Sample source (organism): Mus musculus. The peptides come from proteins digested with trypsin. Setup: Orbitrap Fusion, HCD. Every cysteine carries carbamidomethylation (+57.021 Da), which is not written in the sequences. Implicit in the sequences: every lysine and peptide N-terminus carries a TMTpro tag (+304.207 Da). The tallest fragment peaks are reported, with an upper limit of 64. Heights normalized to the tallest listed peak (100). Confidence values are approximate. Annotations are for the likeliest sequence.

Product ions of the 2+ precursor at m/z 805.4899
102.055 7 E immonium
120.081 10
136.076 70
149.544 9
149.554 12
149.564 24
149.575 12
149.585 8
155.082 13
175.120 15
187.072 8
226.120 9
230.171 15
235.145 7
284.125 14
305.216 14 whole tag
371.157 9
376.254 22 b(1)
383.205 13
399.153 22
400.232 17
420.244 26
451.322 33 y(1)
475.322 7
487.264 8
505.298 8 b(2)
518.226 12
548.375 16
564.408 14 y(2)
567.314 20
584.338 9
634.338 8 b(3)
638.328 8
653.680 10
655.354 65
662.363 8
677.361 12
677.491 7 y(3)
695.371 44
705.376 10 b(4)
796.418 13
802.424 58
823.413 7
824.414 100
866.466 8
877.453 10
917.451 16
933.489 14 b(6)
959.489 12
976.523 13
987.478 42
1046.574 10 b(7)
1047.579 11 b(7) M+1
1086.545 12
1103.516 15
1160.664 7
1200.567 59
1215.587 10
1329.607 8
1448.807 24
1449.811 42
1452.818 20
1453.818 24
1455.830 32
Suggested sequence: AEEAVELLK
Conf.: probable, 90%
Could also be: none in contention
Modified residues: only the fixed ones; Molecular formula: C60[13C]14H126N12[15N]4O22; Precursor error: +4.3 ppm; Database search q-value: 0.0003; Source protein: tRNA-specific adenosine deaminase 2 (Adat2, Q6P6J0); Location: 160-168; Taxon: Mus musculus
Likely co-fragmented peptide: DFQEYVEPGEDFPASPQR/3 at m/z 805.72, with y(1) 175.120, y(3) 400.232, y(4) 487.264, b(2) 567.314, y(6) 655.354, b(3) 695.371, y(7) 802.424, b(4) 824.414, y(8) 917.451, b(5) 987.478, b(6) 1086.545, y(10) 1103.516, y(11) 1200.567, b(7) 1215.587, y(12) 1329.607